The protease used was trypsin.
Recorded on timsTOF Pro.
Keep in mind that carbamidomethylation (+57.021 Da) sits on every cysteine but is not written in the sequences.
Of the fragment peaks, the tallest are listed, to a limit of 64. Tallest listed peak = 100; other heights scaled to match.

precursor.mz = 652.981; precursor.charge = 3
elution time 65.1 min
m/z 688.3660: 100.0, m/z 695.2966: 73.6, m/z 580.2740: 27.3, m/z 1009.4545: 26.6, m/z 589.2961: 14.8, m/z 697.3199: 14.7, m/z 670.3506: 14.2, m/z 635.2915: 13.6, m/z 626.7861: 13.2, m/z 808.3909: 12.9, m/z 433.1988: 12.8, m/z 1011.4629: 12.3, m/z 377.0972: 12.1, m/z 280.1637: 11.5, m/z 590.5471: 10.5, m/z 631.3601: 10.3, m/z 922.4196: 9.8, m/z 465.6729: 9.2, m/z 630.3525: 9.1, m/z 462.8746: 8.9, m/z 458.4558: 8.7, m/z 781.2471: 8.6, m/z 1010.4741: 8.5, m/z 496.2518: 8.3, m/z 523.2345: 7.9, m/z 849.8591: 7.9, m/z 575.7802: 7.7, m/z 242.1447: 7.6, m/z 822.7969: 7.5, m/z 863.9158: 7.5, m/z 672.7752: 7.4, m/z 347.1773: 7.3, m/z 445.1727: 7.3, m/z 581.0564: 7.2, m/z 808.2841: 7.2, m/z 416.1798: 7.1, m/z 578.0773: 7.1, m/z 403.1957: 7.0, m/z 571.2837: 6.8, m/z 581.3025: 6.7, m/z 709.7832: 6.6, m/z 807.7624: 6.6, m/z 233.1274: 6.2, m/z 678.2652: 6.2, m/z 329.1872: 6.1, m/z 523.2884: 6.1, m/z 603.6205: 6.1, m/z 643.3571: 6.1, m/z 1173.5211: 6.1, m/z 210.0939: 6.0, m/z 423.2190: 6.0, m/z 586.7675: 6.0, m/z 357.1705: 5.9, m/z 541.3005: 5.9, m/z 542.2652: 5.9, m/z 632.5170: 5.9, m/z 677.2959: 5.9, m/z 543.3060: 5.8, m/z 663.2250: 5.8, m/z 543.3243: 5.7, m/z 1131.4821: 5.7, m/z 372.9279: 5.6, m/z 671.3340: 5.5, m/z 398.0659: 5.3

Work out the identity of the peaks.
433.1988  y4
580.2740  y5 +F
695.2966  y6 +D
808.3909  y7 +L
922.4196  y8 +N
1009.4545  y9 +S
586.7675  y10++ +Y
635.2915  y11++ +P
589.2961  b5
688.3660  b6 +V
416.1798  y4-NH3
677.2959  y6-H2O
678.2652  y6-NH3
626.7861  y11-NH3++
571.2837  b5-H2O
670.3506  b6-H2O
671.3340  b6-NH3

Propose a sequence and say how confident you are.
KDFPTVPYSNLDFNDGK
Confidence: confident
Not ruled out: none close

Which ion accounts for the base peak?
You are looking at b6 at m/z 688.3660, which corresponds to the first 6 residues (KDFPTV), charge 1+.

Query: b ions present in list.
b5 and b6.

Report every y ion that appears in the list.
y4, y5, y6, y7, y8, y9, y10 and y11.